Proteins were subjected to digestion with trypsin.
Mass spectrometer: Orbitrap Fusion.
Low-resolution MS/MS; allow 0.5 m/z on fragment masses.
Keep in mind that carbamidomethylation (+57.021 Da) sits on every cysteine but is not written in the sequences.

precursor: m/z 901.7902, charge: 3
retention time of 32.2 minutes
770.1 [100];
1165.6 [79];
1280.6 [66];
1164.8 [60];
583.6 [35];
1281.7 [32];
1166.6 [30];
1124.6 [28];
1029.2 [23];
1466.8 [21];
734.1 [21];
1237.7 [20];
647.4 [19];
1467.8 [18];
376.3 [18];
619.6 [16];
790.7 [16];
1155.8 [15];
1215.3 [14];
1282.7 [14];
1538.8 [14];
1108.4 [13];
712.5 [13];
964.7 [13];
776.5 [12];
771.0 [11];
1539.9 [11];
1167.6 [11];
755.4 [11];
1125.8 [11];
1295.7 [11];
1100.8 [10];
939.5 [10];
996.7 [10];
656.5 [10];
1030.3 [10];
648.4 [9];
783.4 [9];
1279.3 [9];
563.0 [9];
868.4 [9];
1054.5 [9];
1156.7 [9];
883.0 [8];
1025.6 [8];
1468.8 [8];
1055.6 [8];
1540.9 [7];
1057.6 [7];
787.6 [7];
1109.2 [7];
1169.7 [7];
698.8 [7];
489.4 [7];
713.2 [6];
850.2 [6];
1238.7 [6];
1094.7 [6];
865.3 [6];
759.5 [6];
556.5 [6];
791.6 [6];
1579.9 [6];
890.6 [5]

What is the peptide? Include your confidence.
* GALKPGSDADIVIWDPEYEGTITQK - 0.99

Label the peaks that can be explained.
- 376.3: y3
- 489.4: y4
- 563.0: b12^2
- 583.6: y10^2
- 619.6: b13^2
- 647.4: y6
- 648.4: y6 M+1
- 712.5: b14^2
- 734.1: y12^2
- 759.5: y7-NH3
- 770.1: b15^2
- 776.5: y7
- 790.7: y13^2
- 883.0: b17^2 or y24^3
- 939.5: y8
- 964.7: b18^2
- 1025.6: b11
- 1029.2: b19^2
- 1057.6: b20^2
- 1108.4: b21^2
- 1124.6: b12
- 1155.8: b22-H2O^2
- 1164.8: b22^2
- 1165.6: y10
- 1166.6: y10 M+1
- 1215.3: b23^2
- 1237.7: b13
- 1238.7: b13 M+1
- 1279.3: b24^2 or y23-H2O^2
- 1280.6: y11
- 1281.7: y11 M+1
- 1466.8: y12
- 1467.8: y12 M+1
- 1538.8: b15
- 1539.9: b15 M+1
- 1579.9: y13

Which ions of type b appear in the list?
b11, b12, b13, b14, b15, b18, b19, b20, b21, b22 and b23.

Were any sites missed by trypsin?
None.

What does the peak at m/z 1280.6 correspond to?
The peak at m/z 1280.6 is the ion y11, which here means the last 11 residues (DPEYEGTITQK), charge 1+.